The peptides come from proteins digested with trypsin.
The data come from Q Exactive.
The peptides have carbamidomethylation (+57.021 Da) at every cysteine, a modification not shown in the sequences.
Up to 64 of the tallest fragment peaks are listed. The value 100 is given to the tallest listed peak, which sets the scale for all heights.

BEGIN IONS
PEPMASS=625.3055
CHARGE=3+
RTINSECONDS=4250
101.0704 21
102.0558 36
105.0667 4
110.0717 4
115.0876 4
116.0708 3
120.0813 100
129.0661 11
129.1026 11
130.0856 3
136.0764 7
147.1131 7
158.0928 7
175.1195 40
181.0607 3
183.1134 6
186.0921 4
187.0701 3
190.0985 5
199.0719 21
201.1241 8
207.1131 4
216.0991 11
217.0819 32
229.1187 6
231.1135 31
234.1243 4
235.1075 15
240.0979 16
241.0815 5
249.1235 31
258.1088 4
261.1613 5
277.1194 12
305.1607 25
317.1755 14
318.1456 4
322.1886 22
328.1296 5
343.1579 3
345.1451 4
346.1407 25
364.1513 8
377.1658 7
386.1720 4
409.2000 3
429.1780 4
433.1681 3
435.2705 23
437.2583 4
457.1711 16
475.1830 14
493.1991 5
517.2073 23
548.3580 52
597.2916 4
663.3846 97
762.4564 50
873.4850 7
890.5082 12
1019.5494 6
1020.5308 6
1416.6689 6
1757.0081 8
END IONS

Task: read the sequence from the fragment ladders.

The precursor has m/z 625.3055 and charge 3+, which gives a neutral mass of 1872.895 Da.

y series (read from the C-terminus; start 19.018, water plus a proton):
y1 175.1195: +156.1017 = R
y2 322.1886: +147.0691 = F
y3 435.2705: +113.0819 = L/I
y4 548.3580: +113.0875 = L/I
y5 663.3846: +115.0266 = D
y6 762.4564: +99.0718 = V
y7 890.5082: +128.0518 = Q
y8 1019.5494: +129.0412 = E
From the end of the y ladder to the whole peptide (MH+): 854.35 = an open gap

In the b series, reading runs from the N-terminus and begins at a proton (1.007):
b2 277.1194: +276.1121 = possibly E + F (order not shown)
b3 364.1513: +87.0319 = S
b4 493.1991: +129.0478 = E

From b 493.1991, y 1019.5494 and the neutral mass: 362.16 = an open gap

Combined: [gap 276.1121]SE[gap 362.16]EQVDLLFR. These steps give only the mass of each gap. Leu and Ile weigh the same, so both are written L.

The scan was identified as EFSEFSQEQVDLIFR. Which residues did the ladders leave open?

EF accounts for the 276.1121 gap (calc. 276.111).
FSQ accounts for the 362.16 gap (calc. 362.159).
Its calculated mass is 1872.889 Da, and the precursor gives 1872.895.

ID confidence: firm
Peaks accounted for:
101.0704 → immonium Q
102.0558 → a1
120.0813 → immonium F
158.0928 → y1-NH3
175.1195 → y1
199.0719 → internal SE-H2O
201.1241 → internal DL-CO
207.1131 → internal FS-CO
216.0991 → internal SQ
217.0819 → internal SE
229.1187 → internal DL
235.1075 → internal FS
240.0979 → internal QE-H2O
249.1235 → a2
258.1088 → internal QE
261.1613 → internal IF
277.1194 → b2
305.1607 → y2-NH3
322.1886 → y2
346.1407 → b3-H2O
364.1513 → b3
435.2705 → y3
475.1830 → b4-H2O
493.1991 → b4
548.3580 → y4
663.3846 → y5
762.4564 → y6
873.4850 → y7-NH3
890.5082 → y7
1019.5494 → y8